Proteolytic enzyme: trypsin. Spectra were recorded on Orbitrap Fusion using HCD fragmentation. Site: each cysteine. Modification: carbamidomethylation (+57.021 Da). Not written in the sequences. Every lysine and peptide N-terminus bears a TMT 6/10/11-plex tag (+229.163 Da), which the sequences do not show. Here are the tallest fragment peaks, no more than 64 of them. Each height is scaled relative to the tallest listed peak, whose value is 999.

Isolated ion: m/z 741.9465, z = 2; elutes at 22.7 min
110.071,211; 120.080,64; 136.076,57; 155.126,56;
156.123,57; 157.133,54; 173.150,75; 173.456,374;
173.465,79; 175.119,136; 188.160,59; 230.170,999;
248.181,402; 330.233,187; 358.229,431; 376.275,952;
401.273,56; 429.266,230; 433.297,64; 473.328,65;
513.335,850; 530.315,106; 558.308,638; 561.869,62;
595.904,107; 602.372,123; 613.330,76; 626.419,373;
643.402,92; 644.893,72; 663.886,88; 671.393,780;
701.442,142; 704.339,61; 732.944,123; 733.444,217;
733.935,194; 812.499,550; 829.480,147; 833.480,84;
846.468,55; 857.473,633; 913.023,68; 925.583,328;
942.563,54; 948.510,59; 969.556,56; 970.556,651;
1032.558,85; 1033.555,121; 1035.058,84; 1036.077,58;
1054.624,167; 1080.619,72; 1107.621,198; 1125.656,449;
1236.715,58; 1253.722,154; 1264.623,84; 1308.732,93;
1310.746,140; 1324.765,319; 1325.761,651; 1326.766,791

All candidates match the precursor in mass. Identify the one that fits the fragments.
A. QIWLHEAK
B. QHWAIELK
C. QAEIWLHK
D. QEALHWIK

Final answer: C, QAEIWLHK.

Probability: 0.99
Marked peaks:
230.170,intact tag
376.275,y1
513.335,y2
671.393,b4
970.556,b6
558.308,b3
857.473,b5
812.499,y4
1125.656,y7
358.229,b1
626.419,y3
925.583,y5
429.266,b2
733.444,precursor-H2O^2 isotope
110.071,Imm-H
1107.621,b7
330.233,a1
1054.624,y6
829.480,a5
732.944,precursor-H2O^2
530.315,a3
643.402,a4
401.273,a2
942.563,a6